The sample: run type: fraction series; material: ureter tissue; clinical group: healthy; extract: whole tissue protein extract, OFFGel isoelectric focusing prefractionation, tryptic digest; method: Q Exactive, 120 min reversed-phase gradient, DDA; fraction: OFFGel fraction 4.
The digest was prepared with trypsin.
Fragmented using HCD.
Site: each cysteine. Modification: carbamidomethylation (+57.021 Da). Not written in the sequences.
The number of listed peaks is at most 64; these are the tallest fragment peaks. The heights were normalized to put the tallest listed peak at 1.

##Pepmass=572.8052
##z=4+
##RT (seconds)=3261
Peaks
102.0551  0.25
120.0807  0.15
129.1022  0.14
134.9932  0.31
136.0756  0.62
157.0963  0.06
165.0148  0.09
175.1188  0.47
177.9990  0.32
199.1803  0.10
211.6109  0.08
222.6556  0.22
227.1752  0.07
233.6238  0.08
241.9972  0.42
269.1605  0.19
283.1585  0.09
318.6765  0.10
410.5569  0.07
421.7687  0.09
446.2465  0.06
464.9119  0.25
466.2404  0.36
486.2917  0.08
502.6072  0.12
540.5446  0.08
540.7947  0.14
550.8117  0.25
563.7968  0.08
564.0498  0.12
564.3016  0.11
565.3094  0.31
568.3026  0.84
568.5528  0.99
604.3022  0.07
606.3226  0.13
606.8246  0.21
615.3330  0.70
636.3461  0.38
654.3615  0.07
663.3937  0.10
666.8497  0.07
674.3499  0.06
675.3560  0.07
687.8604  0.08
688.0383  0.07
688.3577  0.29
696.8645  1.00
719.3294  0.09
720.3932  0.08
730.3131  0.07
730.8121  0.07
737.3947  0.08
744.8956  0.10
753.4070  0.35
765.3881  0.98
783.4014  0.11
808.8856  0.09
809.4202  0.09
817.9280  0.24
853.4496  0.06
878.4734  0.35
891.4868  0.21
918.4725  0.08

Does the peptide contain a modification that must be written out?
No.

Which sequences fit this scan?
EPTRVAELYEEELRELRR, confident, 99%

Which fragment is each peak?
{"175.1188": "y1", "222.6556": "y3(2+)", "421.7687": "y6(2+)", "486.2917": "y7(2+)", "550.8117": "y8(2+)", "615.3330": "y9(2+)", "410.5569": "y9(3+)", "696.8645": "y10(2+)", "464.9119": "y10(3+)", "753.4070": "y11(2+)", "502.6072": "y11(3+)", "817.9280": "y12(2+)", "853.4496": "y13(2+)", "688.0383": "y16(3+)", "720.3932": "y17(3+)", "540.5446": "y17(4+)", "654.3615": "b6", "783.4014": "b7", "606.3226": "y9-H2O(2+)", "606.8246": "y9-NH3(2+)", "687.8604": "y10-H2O(2+)", "688.3577": "y10-NH3(2+)", "744.8956": "y11-NH3(2+)", "809.4202": "y12-NH3(2+)", "466.2404": "b4-H2O", "233.6238": "b4-H2O(2+)", "565.3094": "b5-H2O", "283.1585": "b5-H2O(2+)", "636.3461": "b6-H2O", "318.6765": "b6-H2O(2+)", "765.3881": "b7-H2O", "878.4734": "b8-H2O", "102.0551": "a1", "568.3026": "precursor-H2O(4+)", "568.5528": "precursor-NH3(4+)", "136.0756": "imm Y", "540.7947": "y17(4+) iso1"}